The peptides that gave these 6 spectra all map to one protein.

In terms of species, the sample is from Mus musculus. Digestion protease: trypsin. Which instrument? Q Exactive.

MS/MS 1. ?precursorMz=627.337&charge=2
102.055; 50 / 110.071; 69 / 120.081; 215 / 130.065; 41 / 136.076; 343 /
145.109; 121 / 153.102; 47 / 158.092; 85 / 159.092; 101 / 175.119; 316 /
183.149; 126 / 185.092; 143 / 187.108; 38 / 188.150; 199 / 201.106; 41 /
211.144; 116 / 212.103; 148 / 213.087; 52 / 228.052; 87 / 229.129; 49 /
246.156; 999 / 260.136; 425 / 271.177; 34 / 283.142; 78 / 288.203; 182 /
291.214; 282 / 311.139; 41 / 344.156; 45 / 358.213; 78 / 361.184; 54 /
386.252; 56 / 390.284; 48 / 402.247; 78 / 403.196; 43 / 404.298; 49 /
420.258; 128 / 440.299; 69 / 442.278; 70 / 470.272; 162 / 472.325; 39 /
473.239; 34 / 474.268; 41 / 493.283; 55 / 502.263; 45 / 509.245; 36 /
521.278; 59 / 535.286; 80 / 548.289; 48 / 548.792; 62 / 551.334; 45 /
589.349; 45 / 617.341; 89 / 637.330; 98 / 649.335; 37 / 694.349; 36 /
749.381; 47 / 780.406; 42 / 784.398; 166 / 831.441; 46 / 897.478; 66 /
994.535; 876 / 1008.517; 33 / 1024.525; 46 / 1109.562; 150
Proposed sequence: (+144.10)-DPLFYLDAR
Confidence in the match: 99%
Interpreted peaks: y1 at 175.119, y2 at 246.156, y3 at 361.184, y4 at 474.268, y5 at 637.330, y6 at 784.398, y7 at 897.478, y8 at 994.535, b1 at 260.136, b3 at 470.272, b4 at 617.341, b5 at 780.406, b7 at 1008.517, y1-NH3 at 158.092, y2-NH3 at 229.129, y3-NH3 at 344.156, a3 at 442.278, a4 at 589.349, int(PL-CO) at 183.149, int(PL) at 211.144, int(FY-CO) at 283.142, int(FY) at 311.139, int(PLF) at 358.213, int(PLFY) at 521.278, int(PLFYLD) at 749.381, imm F at 120.081, imm Y at 136.076, tag ion at 145.109

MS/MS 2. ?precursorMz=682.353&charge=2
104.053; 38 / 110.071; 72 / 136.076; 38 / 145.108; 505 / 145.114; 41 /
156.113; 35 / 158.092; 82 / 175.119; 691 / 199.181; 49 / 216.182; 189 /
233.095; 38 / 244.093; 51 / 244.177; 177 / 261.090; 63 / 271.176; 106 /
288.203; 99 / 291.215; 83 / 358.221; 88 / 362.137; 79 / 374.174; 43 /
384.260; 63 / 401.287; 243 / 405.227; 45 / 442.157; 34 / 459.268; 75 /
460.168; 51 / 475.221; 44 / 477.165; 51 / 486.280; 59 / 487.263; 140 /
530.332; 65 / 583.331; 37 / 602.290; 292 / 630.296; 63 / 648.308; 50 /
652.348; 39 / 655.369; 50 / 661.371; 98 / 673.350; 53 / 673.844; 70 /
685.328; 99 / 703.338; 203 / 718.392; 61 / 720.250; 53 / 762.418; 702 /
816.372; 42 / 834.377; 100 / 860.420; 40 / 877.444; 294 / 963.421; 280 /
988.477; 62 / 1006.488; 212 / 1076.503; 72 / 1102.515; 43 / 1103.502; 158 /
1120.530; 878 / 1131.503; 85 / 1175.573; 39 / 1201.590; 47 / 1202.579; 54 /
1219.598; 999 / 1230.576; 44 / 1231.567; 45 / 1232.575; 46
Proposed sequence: (+144.10)-VNEDTMELIR
Confidence in the match: 99%
Interpreted peaks: y1 at 175.119, y2 at 288.203, y3 at 401.287, y4 at 530.332, y5 at 661.371, y6 at 762.418, y7 at 877.444, y8 at 1006.488, y9 at 1120.530, b1 at 244.177, b2 at 358.221, b3 at 487.263, b4 at 602.290, b5 at 703.338, b6 at 834.377, b7 at 963.421, b8 at 1076.503, y1-NH3 at 158.092, y2-NH3 at 271.176, y3-NH3 at 384.260, y7-NH3 at 860.420, y8-H2O at 988.477, y9-H2O at 1102.515, y9-NH3 at 1103.502, b5-H2O at 685.328, b6-H2O at 816.372, a1 at 216.182, a3 at 459.268, p-H2O²⁺ at 673.350, p-NH3²⁺ at 673.844, int(TM) at 233.095, int(NE) at 244.093, int(ME) at 261.090, int(TME) at 362.137, int(MEL) at 374.174, int(NEDT) at 460.168, int(TMEL) at 475.221, int(EDTM) at 477.165, imm M at 104.053, tag ion at 145.108

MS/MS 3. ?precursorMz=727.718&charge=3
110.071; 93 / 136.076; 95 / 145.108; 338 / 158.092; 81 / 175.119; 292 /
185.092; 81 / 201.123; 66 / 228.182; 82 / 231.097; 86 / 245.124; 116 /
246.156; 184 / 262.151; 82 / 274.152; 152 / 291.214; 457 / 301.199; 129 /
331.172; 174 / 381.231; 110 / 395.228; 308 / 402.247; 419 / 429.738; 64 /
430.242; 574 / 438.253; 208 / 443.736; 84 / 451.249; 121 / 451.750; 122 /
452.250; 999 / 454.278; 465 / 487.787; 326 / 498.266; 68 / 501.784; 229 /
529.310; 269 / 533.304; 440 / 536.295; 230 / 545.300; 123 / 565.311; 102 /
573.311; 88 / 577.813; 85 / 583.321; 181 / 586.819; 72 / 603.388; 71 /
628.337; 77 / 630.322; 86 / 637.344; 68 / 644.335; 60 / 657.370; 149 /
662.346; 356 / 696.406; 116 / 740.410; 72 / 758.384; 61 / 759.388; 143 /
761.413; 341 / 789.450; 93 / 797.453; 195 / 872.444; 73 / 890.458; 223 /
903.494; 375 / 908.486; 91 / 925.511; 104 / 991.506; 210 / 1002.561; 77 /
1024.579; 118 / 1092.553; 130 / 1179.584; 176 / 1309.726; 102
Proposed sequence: (+144.10)-WK(+144.10)GENVSTTEVEGTLSR
Confidence in the match: 99%
Interpreted peaks: y1 at 175.119, y2 at 262.151, y5 at 533.304, y6 at 662.346, y7 at 761.413, y8 at 890.458, y9 at 991.506, y10 at 1092.553, y11 at 1179.584, b2 at 603.388, b4 at 789.450, b4²⁺ at 395.228, b5 at 903.494, b5²⁺ at 452.250, b6 at 1002.561, b6²⁺ at 501.784, b7²⁺ at 545.300, y1-NH3 at 158.092, y2-NH3 at 245.124, y6-H2O at 644.335, y8-H2O at 872.444, b5-NH3²⁺ at 443.736, b7-H2O²⁺ at 536.295, b8-H2O²⁺ at 586.819, b9-H2O²⁺ at 637.344, int(LS) at 201.123, int(TE) at 231.097, int(K(+144.10)GEN) at 573.311, tag ion at 145.108

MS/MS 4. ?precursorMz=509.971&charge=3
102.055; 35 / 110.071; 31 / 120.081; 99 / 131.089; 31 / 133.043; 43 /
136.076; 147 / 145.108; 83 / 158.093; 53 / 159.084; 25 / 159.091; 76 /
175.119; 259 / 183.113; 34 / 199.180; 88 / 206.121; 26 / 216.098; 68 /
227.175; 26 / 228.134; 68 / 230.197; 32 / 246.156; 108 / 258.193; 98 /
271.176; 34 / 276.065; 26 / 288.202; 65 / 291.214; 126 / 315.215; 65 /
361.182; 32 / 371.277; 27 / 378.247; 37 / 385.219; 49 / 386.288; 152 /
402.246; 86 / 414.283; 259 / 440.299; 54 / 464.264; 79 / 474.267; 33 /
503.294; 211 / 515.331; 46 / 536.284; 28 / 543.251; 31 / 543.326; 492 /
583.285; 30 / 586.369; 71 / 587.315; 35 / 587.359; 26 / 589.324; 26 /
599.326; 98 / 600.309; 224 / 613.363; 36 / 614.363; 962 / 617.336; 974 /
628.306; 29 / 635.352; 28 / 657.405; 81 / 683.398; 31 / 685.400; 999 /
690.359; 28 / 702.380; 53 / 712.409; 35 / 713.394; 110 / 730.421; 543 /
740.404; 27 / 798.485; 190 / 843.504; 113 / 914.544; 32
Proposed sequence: (+144.10)-LGVEAALINTNLR
Confidence in the match: 99%
Interpreted peaks: y1 at 175.119, y2 at 288.202, y3 at 402.246, y4 at 503.294, y5 at 617.336, y6 at 730.421, y7 at 843.504, y8 at 914.544, b1 at 258.193, b2 at 315.215, b3 at 414.283, b4 at 543.326, b5 at 614.363, b6 at 685.400, b7 at 798.485, y1-NH3 at 158.093, y2-NH3 at 271.176, y3-NH3 at 385.219, y5-H2O at 599.326, y5-NH3 at 600.309, y6-H2O at 712.409, y6-NH3 at 713.394, a1 at 230.197, a3 at 386.288, a4 at 515.331, a5 at 586.369, a6 at 657.405, int(LI-CO) at 199.180, int(NT) at 216.098, int(LI) at 227.175, int(IN) at 228.134, imm E at 102.055, tag ion at 145.108

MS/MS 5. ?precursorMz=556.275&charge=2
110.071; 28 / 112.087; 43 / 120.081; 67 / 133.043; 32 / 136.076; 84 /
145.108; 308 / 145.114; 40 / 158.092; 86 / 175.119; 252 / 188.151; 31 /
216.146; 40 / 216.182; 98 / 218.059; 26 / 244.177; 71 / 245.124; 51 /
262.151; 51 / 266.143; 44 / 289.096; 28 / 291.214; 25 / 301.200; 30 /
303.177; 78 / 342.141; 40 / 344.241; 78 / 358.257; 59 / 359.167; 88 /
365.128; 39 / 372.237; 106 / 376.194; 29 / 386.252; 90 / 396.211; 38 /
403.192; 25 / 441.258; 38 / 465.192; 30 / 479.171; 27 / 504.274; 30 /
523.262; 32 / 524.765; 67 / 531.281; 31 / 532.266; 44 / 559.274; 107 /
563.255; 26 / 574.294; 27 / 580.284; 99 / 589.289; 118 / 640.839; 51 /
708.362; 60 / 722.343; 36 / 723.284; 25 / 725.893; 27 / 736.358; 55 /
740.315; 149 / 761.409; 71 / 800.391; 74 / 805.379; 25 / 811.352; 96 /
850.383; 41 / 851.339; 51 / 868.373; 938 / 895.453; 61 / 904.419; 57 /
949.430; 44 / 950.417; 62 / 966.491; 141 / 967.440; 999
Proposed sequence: (+144.10)-VGAC(+57.02)GFNSR
Confidence in the match: 99%
Interpreted peaks: y1 at 175.119, y2 at 262.151, y3 at 376.194, y4 at 523.262, y5 at 580.284, y6 at 740.315, y7 at 811.352, y8 at 868.373, b1 at 244.177, b2 at 301.200, b3 at 372.237, b4 at 532.266, b5 at 589.289, b6 at 736.358, y1-NH3 at 158.092, y2-NH3 at 245.124, y3-NH3 at 359.167, y5-NH3 at 563.255, y6-NH3 at 723.284, y8-NH3 at 851.339, a1 at 216.182, a3 at 344.241, a4 at 504.274, a6 at 708.362, int(C(+57.02)G) at 218.059, int(GAC(+57.02)) at 289.096, int(C(+57.02)GF) at 365.128, int(C(+57.02)GFN) at 479.171, imm R-NH3 at 112.087, imm F at 120.081, imm C(cam) at 133.043, tag ion at 145.108

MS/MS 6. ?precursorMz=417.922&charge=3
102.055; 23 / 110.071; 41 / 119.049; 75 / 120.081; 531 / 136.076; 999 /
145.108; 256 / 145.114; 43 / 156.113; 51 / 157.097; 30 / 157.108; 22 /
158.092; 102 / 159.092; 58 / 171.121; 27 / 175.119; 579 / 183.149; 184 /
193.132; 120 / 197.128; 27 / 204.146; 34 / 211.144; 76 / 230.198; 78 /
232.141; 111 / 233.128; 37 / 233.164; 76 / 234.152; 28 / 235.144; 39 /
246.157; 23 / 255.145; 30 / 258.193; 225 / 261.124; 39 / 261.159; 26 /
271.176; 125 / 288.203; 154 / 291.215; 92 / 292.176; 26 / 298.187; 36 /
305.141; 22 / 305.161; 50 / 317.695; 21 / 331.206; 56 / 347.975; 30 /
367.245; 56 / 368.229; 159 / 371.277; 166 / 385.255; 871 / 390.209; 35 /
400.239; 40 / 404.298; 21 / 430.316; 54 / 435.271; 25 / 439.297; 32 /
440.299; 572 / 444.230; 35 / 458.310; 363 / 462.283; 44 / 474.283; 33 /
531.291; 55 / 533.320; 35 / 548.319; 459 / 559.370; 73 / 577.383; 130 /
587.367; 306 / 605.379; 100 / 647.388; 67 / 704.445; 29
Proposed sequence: (+144.10)-ILSFVYPIR
Confidence in the match: 99%
Interpreted peaks: y1 at 175.119, y2 at 288.203, y3 at 385.255, y3²⁺ at 193.132, y4 at 548.319, y5 at 647.388, b1 at 258.193, b2 at 371.277, b3 at 458.310, b4 at 605.379, b5 at 704.445, y1-H2O at 157.108, y1-NH3 at 158.092, y2-NH3 at 271.176, y3-H2O at 367.245, y3-NH3 at 368.229, y4-NH3 at 531.291, b3-H2O at 440.299, b4-H2O at 587.367, a1 at 230.198, a3 at 430.316, a4 at 577.383, int(PI-CO) at 183.149, int(PI) at 211.144, int(YP-CO) at 233.128, int(YP) at 261.124, imm F at 120.081, imm Y at 136.076, tag ion at 145.108

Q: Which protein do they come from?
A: Long-chain fatty acid transport protein 4 (Slc27a4, Q91VE0).

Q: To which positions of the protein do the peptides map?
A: LGVEAALINTNLR (149-161), VGACGFNSR (400-408), ILSFVYPIR (409-417), VNEDTMELIR (421-430), WKGENVSTTEVEGTLSR (511-527), DPLFYLDAR (613-621).

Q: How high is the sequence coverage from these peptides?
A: Sequence coverage: 67/643 residues, 10%.